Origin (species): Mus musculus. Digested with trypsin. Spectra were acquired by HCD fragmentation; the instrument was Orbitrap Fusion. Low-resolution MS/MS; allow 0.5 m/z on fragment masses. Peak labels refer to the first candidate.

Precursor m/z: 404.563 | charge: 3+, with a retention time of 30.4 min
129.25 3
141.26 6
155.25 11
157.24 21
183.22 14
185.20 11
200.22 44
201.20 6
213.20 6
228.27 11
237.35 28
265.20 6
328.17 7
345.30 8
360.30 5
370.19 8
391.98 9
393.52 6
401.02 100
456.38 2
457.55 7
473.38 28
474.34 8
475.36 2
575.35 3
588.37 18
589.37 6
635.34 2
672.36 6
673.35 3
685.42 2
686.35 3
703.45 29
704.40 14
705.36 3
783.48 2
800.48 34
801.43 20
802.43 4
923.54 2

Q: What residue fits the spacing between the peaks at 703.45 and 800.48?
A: The gap amounts to 97.03; the matching residue is proline (P) at residue mass 97.05.

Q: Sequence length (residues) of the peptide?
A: Length: 11 residues.

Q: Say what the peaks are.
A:
* 200.22 = a2
* 228.27 = b2
* 237.35 = y4++
* 360.30 = y3
* 370.19 = b7++
* 391.98 = y7-H2O++
* 401.02 = y7++
* 456.38 = y4-NH3
* 457.55 = y8++
* 473.38 = y4
* 474.34 = y4 iso1
* 588.37 = y5
* 589.37 = y5 iso1
* 685.42 = y6-H2O
* 686.35 = y6-NH3
* 703.45 = y6
* 704.40 = y6 iso1
* 783.48 = y7-NH3
* 800.48 = y7
* 801.43 = y7 iso1

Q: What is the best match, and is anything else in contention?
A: NLALPDDIRGK
Chance of being right: 99%
Close rivals: n/a

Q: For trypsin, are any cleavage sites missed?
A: 1 in total, after R9.